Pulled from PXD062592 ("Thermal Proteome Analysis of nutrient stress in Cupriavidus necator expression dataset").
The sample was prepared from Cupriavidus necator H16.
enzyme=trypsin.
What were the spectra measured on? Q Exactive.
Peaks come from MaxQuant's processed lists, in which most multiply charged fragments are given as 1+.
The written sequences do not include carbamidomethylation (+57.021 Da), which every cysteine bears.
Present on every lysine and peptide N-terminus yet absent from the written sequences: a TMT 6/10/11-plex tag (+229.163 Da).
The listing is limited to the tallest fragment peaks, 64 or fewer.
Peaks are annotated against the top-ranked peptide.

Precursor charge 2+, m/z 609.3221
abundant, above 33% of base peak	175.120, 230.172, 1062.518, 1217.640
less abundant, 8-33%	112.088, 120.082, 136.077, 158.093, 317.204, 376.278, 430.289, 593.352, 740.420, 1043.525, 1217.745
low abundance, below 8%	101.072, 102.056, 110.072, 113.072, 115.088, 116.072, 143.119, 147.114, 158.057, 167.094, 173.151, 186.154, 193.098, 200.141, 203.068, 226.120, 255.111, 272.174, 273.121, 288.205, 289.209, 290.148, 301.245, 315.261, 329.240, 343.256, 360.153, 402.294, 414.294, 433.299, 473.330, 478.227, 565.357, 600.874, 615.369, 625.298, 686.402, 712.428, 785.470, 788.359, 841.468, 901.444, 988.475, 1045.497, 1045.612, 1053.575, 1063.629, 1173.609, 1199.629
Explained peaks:
ion	m/z
y1	175.12
y2	290.15
y4	478.23
y5	625.30
y6	788.36
y7	901.44
b1	317.20
b2	430.29
b3	593.35
b4	740.42
b5	841.47
b7	1043.53
y1-NH3	158.09
y2-NH3	273.12
y3-NH3	360.15
a1	289.21
a2	402.29
a3	565.36
a4	712.43
precursor	1217.64
immonium R-NH3	112.09
immonium F	120.08
immonium Y	136.08
tag ion	230.17
Suggested sequence: SIYFTSDR (0.99)
Modifications: only the fixed ones
Chemical formula: C52[13C]4H85N12[15N]O17
Theoretical neutral mass: 1216.6291 Da
Error: +0.5 ppm
Cleavages seen: 7 of 7
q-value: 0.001
From protein: Tol-Pal system protein TolB (tolB, Q0K7W5)
Order taken from the database: none